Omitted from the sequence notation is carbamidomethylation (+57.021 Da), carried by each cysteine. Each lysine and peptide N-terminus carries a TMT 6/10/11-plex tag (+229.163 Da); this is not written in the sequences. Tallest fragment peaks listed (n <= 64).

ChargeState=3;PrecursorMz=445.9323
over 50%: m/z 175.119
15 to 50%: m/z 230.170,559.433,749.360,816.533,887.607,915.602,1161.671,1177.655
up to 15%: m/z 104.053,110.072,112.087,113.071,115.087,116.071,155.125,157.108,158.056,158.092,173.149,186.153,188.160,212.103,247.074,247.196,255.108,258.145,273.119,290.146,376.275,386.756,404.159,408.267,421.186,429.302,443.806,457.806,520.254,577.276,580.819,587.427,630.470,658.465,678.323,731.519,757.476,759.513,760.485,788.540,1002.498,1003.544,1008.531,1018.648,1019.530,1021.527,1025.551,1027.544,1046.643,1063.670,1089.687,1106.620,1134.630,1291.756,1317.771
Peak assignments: 175.12 -> y_1 +R, 290.15 -> y_2 +D, 421.19 -> y_3 +M, 520.25 -> y_4 +V, 577.28 -> y_5 +G, 678.32 -> y_6 +T, 749.36 -> y_7 +A, 587.43 -> b_1 +K, 658.47 -> b_2 +A, 759.51 -> b_3 +T, 816.53 -> b_4 +G, 915.60 -> b_5 +V, 1046.64 -> b_6 +M, 1161.67 -> b_7 +D, 157.11 -> y_1-H2O, 158.09 -> y_1-NH3, 273.12 -> y_2-NH3, 404.16 -> y_3-NH3, 559.43 -> a_1, 630.47 -> a_2, 731.52 -> a_3, 788.54 -> a_4, 887.61 -> a_5, 1018.65 -> a_6, 247.07 -> int MD, 258.15 -> int TGV, 104.05 -> M immonium, 112.09 -> R-NH3 immonium, 230.17 -> whole tag
Best hit: KATGVMDR
Confidence: almost certain, 99%
Could also be: none in contention
Modified residues: only the fixed ones
Monoisotopic mass: 1334.7746 Da
Error: +0.4 ppm
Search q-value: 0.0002
Precursor neutral mass: 1334.775 Da

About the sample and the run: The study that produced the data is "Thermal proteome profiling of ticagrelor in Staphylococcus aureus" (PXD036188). The sample was obtained from Staphylococcus aureus. Conditions of this sample: tmt mix: ticagrelor doses and temperatures (2D thermal proteome profiling). Enzymatic digestion was performed using trypsin. The peptides were measured on Q Exactive.